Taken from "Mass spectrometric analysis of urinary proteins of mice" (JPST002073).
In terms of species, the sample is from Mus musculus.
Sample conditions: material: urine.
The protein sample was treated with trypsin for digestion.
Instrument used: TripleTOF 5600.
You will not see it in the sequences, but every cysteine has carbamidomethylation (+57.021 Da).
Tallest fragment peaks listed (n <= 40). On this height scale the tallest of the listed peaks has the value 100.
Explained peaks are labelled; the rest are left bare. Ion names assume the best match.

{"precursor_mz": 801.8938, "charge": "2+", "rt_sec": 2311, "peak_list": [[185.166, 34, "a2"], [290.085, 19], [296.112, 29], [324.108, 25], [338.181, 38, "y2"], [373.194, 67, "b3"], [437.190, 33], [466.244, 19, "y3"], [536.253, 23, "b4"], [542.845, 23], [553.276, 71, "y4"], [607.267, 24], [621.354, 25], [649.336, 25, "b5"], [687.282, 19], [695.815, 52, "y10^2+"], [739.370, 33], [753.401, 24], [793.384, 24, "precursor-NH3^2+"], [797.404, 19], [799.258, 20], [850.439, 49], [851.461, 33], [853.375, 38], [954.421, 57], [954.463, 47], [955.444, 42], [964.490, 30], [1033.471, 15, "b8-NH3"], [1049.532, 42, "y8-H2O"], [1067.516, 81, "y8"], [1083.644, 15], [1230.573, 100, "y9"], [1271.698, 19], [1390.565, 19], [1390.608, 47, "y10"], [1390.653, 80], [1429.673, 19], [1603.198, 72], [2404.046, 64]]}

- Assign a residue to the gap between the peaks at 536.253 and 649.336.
  The step is 113.083; leucine or isoleucine (L/I) has residue mass 113.084 and matches it.

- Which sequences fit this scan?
  1. LVCYLTNWSQYR (prob. 0.99)